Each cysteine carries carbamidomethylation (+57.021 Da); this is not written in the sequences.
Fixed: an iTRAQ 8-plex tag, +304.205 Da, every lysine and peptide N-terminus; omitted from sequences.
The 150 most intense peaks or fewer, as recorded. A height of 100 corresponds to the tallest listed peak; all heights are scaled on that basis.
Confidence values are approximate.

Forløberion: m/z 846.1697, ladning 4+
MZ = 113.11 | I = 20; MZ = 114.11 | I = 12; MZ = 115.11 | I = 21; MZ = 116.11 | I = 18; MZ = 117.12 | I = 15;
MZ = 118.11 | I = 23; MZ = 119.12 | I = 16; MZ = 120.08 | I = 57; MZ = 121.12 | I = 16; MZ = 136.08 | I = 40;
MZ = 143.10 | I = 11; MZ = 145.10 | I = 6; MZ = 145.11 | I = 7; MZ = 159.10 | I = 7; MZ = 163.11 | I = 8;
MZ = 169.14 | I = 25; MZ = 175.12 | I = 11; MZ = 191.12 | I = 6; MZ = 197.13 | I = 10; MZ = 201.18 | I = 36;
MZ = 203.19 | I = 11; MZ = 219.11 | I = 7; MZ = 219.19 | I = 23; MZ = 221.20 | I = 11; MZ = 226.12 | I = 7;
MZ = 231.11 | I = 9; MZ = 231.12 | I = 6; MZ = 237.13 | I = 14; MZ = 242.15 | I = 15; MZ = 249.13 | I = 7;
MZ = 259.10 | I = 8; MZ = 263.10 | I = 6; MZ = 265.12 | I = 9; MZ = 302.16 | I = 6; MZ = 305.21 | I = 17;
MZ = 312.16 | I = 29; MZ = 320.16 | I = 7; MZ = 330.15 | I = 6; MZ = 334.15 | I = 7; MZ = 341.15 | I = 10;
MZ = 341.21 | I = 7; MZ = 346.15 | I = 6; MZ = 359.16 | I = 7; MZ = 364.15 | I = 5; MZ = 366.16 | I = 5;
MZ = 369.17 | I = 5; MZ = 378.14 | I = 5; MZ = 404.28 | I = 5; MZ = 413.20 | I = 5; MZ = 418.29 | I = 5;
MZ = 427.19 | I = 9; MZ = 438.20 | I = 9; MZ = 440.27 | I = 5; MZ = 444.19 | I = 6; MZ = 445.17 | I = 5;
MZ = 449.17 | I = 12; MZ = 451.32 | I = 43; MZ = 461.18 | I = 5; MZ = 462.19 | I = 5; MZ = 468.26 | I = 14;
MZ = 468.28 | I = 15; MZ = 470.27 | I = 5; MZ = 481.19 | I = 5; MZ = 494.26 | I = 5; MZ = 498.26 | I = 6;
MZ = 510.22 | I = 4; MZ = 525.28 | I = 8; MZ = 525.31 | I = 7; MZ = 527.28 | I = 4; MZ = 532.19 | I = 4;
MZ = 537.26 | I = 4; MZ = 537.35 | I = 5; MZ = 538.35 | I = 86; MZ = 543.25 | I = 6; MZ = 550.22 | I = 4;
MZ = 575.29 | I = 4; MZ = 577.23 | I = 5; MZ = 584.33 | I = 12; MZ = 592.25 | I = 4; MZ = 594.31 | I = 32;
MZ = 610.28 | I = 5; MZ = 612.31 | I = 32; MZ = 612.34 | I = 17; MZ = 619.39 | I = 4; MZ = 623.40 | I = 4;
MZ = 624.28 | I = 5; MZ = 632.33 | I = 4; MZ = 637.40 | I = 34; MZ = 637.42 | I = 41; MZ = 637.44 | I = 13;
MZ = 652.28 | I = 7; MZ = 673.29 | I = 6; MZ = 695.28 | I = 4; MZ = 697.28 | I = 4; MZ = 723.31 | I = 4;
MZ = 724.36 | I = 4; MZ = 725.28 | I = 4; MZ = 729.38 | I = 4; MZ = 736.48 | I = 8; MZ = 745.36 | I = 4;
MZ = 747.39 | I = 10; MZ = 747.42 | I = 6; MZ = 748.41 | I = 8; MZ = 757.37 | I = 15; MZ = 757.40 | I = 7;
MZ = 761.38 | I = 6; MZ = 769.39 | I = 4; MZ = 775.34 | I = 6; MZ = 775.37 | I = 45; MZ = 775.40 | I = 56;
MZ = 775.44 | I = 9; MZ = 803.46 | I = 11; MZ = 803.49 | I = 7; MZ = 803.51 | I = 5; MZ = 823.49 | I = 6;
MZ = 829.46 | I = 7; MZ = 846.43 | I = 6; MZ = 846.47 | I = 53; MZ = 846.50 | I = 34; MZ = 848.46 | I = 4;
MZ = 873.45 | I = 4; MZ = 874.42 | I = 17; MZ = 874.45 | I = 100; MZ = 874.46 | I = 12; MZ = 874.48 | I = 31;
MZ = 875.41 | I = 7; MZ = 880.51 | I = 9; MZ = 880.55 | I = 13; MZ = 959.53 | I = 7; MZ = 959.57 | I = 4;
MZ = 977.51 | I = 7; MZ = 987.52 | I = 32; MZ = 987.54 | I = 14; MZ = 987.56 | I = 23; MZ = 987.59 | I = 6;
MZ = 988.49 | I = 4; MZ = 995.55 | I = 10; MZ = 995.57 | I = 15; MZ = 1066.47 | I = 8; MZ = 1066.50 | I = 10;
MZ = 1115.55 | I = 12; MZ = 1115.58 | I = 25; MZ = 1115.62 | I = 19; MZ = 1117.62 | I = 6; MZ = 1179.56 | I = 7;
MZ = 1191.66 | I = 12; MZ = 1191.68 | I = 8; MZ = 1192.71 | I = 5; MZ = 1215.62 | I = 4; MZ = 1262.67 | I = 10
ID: YGSYVLQFADDFTYTDPVDGSVVSK (prob. 0.99)
Modifications: only the fixed ones; Elemental formula: C141[13C]14H229N33[15N]2O49; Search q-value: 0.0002
Annotation: [(451.32, "y1+ +K"), (538.35, "y2+ +S"), (637.42, "y3+ +V"), (736.48, "y4+ +V"), (880.55, "y6+ +GS"), (995.57, "y7+ +D"), (1191.68, "y9+ +PV"), (468.28, "b1+ +Y"), (525.31, "b2+ +G"), (612.34, "b3+ +S"), (775.40, "b4+ +Y"), (874.46, "b5+ +V"), (987.54, "b6+ +L"), (1115.62, "b7+ +Q"), (1262.67, "b8+ +F"), (594.31, "b3-H2O+"), (757.37, "b4-H2O+"), (584.33, "a3+"), (846.47, "a5+"), (312.16, "internal DPV"), (359.16, "internal VDGS"), (449.17, "internal FADD"), (481.19, "internal TYTD"), (136.08, "imm. Y"), (113.11, "reporter"), (114.11, "reporter"), (115.11, "reporter"), (116.11, "reporter"), (117.12, "reporter"), (118.11, "reporter"), (119.12, "reporter")]

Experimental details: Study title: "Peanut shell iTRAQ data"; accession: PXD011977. Sample: Arachis hypogaea. Protein cleavage by trypsin. Instrument of acquisition: TripleTOF 5600.